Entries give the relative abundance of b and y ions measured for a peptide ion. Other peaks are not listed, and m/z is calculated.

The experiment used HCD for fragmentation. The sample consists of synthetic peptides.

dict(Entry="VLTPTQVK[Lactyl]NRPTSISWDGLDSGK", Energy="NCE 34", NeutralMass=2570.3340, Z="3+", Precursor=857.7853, peaks=[(147.113, 11, "y1"), (204.134, 15, "y2"), (213.160, 100, "b2"), (291.166, 64, "y3"), (314.207, 24, "b3"), (406.193, 29, "y4"), (519.277, 5, "y5"), (539.264, 4, "y10++"), (576.299, 61, "y6"), (691.326, 25, "y7"), (816.902, 21, "y15++"), (877.405, 13, "y8"), (916.961, 40, "y16++"), (964.437, 33, "y9"), (966.495, 37, "y17++"), (1030.524, 37, "y18++"), (1077.521, 19, "y10"), (1081.048, 47, "y19++"), (1129.574, 88, "y20++"), (1164.553, 6, "y11"), (1180.098, 33, "y21++"), (1362.654, 13, "y13"), (1518.755, 3, "y14"), (1632.798, 5, "y15"), (1832.914, 4, "y16")])

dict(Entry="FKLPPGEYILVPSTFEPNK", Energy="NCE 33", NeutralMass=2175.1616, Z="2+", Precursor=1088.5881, peaks=[(147.113, 8, "y1"), (261.156, 11, "y2"), (276.171, 12, "b2"), (358.208, 73, "y3"), (389.255, 19, "b3"), (487.251, 5, "y4"), (845.938, 5, "y15++"), (894.464, 100, "y16++"), (919.452, 71, "y8"), (958.514, 5, "b17++"), (1018.520, 18, "y9"), (1131.604, 15, "y10"), (1158.656, 5, "b10"), (1244.688, 12, "y11"), (1257.724, 9, "b11"), (1407.752, 7, "y12"), (1690.869, 11, "y15"), (1787.921, 9, "y16")])

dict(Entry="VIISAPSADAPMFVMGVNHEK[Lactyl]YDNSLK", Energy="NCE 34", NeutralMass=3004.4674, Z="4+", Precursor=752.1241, peaks=[(147.113, 37, "y1"), (213.160, 100, "b2"), (260.197, 19, "y2"), (326.244, 13, "b3"), (347.229, 19, "y3"), (413.276, 8, "b4"), (461.272, 33, "y4"), (484.313, 12, "b5"), (576.299, 15, "y5"), (603.293, 10, "y9++"), (660.315, 17, "y10++"), (668.398, 4, "b7"), (694.333, 12, "y17+++"), (738.360, 63, "y12++"), (739.362, 39, "y6"), (803.880, 91, "y13++"), (853.414, 53, "y14++"), (925.499, 20, "b10"), (926.949, 93, "y15++"), (939.478, 27, "y7"), (992.469, 36, "y16++"), (1040.995, 89, "y17++"), (1068.521, 34, "y8"), (1076.514, 16, "y18++"), (1134.027, 11, "y19++"), (1153.592, 7, "b12"), (1169.546, 10, "y20++"), (1205.580, 29, "y9"), (1213.062, 8, "y21++"), (1319.623, 36, "y10"), (1418.691, 6, "y11"), (1475.713, 32, "y12"), (1606.753, 24, "y13"), (1705.821, 6, "y14")])

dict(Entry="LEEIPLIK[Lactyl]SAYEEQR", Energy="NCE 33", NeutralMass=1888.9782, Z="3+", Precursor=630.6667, peaks=[(175.119, 24, "y1"), (243.134, 39, "b2"), (303.178, 21, "y2"), (362.667, 2, "y5++"), (372.177, 48, "b3"), (432.220, 14, "y3"), (485.261, 15, "b4"), (541.759, 6, "y8++"), (561.263, 21, "y4"), (582.313, 13, "b5"), (695.397, 18, "b6"), (703.370, 8, "y11++"), (724.326, 53, "y5"), (795.363, 32, "y6"), (808.482, 10, "b7"), (882.395, 100, "y7"), (1082.511, 40, "y8"), (1195.595, 14, "y9"), (1405.732, 5, "y11")])

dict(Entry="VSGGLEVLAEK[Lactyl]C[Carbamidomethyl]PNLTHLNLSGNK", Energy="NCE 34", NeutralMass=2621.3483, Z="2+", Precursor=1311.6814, peaks=[(147.113, 8, "y1"), (187.108, 6, "b2"), (244.129, 8, "b3"), (261.156, 6, "y2"), (301.151, 18, "b4"), (318.177, 19, "y3"), (405.209, 42, "y4"), (414.235, 18, "b5"), (518.293, 19, "y5"), (543.277, 100, "b6"), (632.336, 46, "y6"), (642.346, 36, "b7"), (745.420, 44, "y7"), (755.430, 17, "b8"), (826.467, 4, "b9"), (882.479, 62, "y8"), (955.509, 8, "b10"), (983.527, 40, "y9"), (1096.611, 9, "y10"), (1190.120, 8, "y21++"), (1210.654, 8, "y11"), (1307.707, 100, "y12"), (1526.752, 7, "b14")])

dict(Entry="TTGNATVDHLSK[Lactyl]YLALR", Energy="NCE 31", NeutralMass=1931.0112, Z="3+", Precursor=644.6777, peaks=[(203.103, 10, "b2"), (288.203, 3, "y2"), (318.197, 1, "y5++"), (359.240, 5, "y3"), (374.167, 1, "b4"), (418.255, 1, "y6++"), (461.771, 1, "y7++"), (472.324, 2, "y4"), (586.843, 2, "y9++"), (635.388, 4, "y5"), (644.356, 100, "y10++"), (693.891, 5, "y11++"), (744.414, 5, "y12++"), (779.933, 1, "y13++"), (835.504, 2, "y6"), (836.954, 4, "y14++"), (865.465, 19, "y15++"), (915.989, 2, "y16++"), (922.536, 8, "y7"), (1010.490, 1, "b10"), (1035.620, 3, "y8"), (1097.522, 1, "b11"), (1172.679, 2, "y9"), (1287.706, 1, "y10"), (1386.774, 1, "y11")])

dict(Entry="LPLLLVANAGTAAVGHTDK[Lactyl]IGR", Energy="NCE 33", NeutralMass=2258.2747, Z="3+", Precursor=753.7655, peaks=[(175.119, 11, "y1"), (211.144, 81, "b2"), (232.140, 17, "y2"), (324.228, 100, "b3"), (345.224, 6, "y3"), (437.312, 53, "b4"), (449.741, 8, "y7++"), (478.251, 4, "y8++"), (527.786, 3, "y9++"), (545.341, 17, "y4"), (550.396, 15, "b5"), (563.304, 5, "y10++"), (598.823, 5, "y11++"), (649.347, 3, "y12++"), (649.465, 4, "b6"), (660.367, 10, "y5"), (677.857, 10, "y13++"), (713.376, 15, "y14++"), (761.415, 29, "y6"), (770.397, 21, "y15++"), (805.916, 50, "y16++"), (855.450, 34, "y17++"), (898.474, 25, "y7"), (905.582, 3, "b9"), (911.992, 27, "y18++"), (955.496, 88, "y8"), (968.534, 11, "y19++"), (1025.076, 4, "y20++"), (1054.564, 41, "y9"), (1125.601, 38, "y10"), (1196.638, 23, "y11"), (1297.686, 14, "y12"), (1354.707, 32, "y13"), (1425.745, 16, "y14"), (1539.787, 8, "y15"), (1610.824, 9, "y16")])

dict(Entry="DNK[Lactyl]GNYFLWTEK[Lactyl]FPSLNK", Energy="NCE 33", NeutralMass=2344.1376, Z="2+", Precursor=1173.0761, peaks=[(147.113, 4, "y1"), (230.077, 4, "b2"), (261.156, 24, "y2"), (374.240, 9, "y3"), (430.193, 26, "b3"), (461.272, 10, "y4"), (487.215, 4, "b4"), (558.325, 100, "y5"), (568.303, 1, "y9++"), (601.258, 3, "b5"), (705.393, 32, "y6"), (764.321, 11, "b6"), (905.509, 12, "y7"), (911.389, 2, "b7"), (1034.552, 9, "y8"), (1135.599, 20, "y9"), (1210.553, 2, "b9"), (1321.679, 21, "y10"), (1434.763, 11, "y11"), (1581.831, 7, "y12"), (1744.895, 2, "y13"), (1858.937, 1, "y14"), (1915.959, 2, "y15")])

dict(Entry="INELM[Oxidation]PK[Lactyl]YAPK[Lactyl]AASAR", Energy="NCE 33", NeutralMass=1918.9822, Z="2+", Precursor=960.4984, peaks=[(175.119, 6, "y1"), (228.134, 10, "b2"), (246.156, 1, "y2"), (333.188, 3, "y3"), (357.177, 25, "b3"), (404.225, 3, "y4"), (470.261, 8, "b4"), (475.262, 3, "y5"), (603.828, 1, "y10++"), (617.296, 2, "b5"), (652.354, 11, "y11++"), (675.378, 1, "y6"), (725.872, 2, "y12++"), (772.431, 21, "y7"), (843.468, 19, "y8"), (1006.532, 19, "y9"), (1206.648, 5, "y10"), (1303.700, 100, "y11"), (1450.736, 6, "y12"), (1563.820, 1, "y13")])

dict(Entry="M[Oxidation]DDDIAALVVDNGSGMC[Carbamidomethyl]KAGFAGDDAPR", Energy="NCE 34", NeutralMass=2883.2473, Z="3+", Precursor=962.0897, peaks=[(175.119, 17, "y1"), (272.172, 29, "y2"), (343.209, 40, "y3"), (458.236, 23, "y4"), (573.263, 6, "y5"), (630.284, 47, "y6"), (701.321, 53, "y7"), (848.390, 21, "y8"), (905.411, 100, "y9"), (976.448, 78, "y10"), (1395.614, 5, "y13")])

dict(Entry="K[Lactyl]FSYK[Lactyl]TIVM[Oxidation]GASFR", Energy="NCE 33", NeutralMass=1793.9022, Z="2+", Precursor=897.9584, peaks=[(175.119, 30, "y1"), (322.187, 10, "y2"), (348.192, 81, "b2"), (392.195, 5, "y7++"), (409.219, 21, "y3"), (435.224, 100, "b3"), (480.257, 8, "y4"), (537.278, 48, "y5"), (598.287, 12, "b4"), (684.313, 31, "y6"), (783.382, 57, "y7"), (798.403, 5, "b5"), (896.466, 34, "y8"), (997.514, 80, "y9"), (1197.630, 40, "y10"), (1360.693, 22, "y11"), (1447.725, 59, "y12"), (1594.793, 10, "y13")])

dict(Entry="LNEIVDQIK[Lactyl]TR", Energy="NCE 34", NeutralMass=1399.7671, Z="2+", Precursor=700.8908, peaks=[(175.119, 17, "y1"), (228.134, 37, "b2"), (276.167, 8, "y2"), (357.177, 61, "b3"), (470.261, 6, "b4"), (476.283, 19, "y3"), (563.311, 4, "b9++"), (589.367, 12, "y4"), (717.425, 32, "y5"), (832.452, 65, "y6"), (931.521, 100, "y7"), (1044.605, 40, "y8"), (1173.647, 27, "y9"), (1287.690, 5, "y10")])

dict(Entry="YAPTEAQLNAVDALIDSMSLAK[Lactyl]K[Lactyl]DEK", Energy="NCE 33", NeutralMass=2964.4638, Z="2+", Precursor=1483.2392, peaks=[(147.113, 17, "y1"), (276.155, 34, "y2"), (391.182, 30, "y3"), (591.298, 73, "y4"), (791.415, 100, "y5"), (862.452, 91, "y6"), (975.536, 37, "y7"), (1062.568, 71, "y8"), (1280.640, 63, "y10"), (1395.667, 77, "y11"), (1508.751, 30, "y12"), (1692.872, 31, "y14"), (1807.899, 48, "y15")])